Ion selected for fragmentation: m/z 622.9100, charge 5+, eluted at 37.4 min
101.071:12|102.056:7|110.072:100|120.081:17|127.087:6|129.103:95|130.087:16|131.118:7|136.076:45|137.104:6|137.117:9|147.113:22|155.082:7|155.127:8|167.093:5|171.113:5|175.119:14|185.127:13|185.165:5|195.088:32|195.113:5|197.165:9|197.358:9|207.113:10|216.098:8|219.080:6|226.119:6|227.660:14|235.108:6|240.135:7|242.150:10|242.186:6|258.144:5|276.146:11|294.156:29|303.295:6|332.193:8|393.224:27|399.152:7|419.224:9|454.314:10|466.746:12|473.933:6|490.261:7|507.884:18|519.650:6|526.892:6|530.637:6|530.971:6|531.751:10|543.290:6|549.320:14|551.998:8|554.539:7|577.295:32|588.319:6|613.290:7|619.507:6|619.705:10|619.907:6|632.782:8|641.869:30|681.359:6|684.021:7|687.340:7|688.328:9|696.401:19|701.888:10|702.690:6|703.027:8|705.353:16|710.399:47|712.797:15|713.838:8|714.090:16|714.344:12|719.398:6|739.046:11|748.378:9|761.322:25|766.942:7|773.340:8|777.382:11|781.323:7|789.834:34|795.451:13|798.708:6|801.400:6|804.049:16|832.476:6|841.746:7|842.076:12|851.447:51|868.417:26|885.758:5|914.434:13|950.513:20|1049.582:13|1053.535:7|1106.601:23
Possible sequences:
1) KLQSMLGSLRPAHLGPC[+57.0215]SDGHYQSASGQK, probability 0.99
Mods: carbamidomethylation on C17
Molecular formula: C131H212N42O42S2
Explained intensity: 61%
Bond coverage: 19 of 28
Neutral mass: 3109.514 Da
Order not fixed by the main ion series: K1-L2, S4-M5, G7-A12, S18-D19, G27-Q28
Annotation: Imm-Q (101.071), Imm-H (110.072), GP-CO internal (127.087), y1-H2O (129.103), y1-NH3 (130.087), Imm-Y (136.076), y1 (147.113), GP internal (155.082), GH-CO internal (167.093), LG internal (171.113), GH internal (195.088), QS internal (216.098), SM internal (219.080), LQ internal (242.150), b2 (242.186), y2-NH3 (258.144), y3 (332.193), y4 (419.224), b13^3+ (473.933), y5 (490.261), y14^3+ (507.884), y15^3+ (526.892), b15^3+ (530.637), b15^3+ M+1 (530.971), y10^2+ (531.751), y6 (577.295), b5 (588.319), precursor-NH3^5+ (619.507), precursor-NH3^5+ M+1 (619.705), precursor-NH3^5+ M+2 (619.907), y12^2+ (632.782), b12^2+ (641.869), y7-H2O (687.340), y7-NH3 (688.328), b13-NH3^2+ (701.888), b20^3+ (702.690), b20^3+ M+1 (703.027), y7 (705.353), b13^2+ (710.399), y13^2+ (712.797), b21^3+ (748.378), y14^2+ (761.322), b14^2+ (766.942), y15-NH3^2+ (781.323), y15^2+ (789.834), b15^2+ (795.451), y23^3+ (804.049), y24^3+ (841.746), y24^3+ M+1 (842.076), y8 (868.417), y26^3+ (914.434), b20^2+ (1053.535)

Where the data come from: Origin (species): Homo sapiens. Sample conditions: strain: HEK293; material: cells; extract: total proteome; method: SILAC labelling; fraction: 12. The peptides come from proteins digested with trypsin. The experiment used HCD for fragmentation.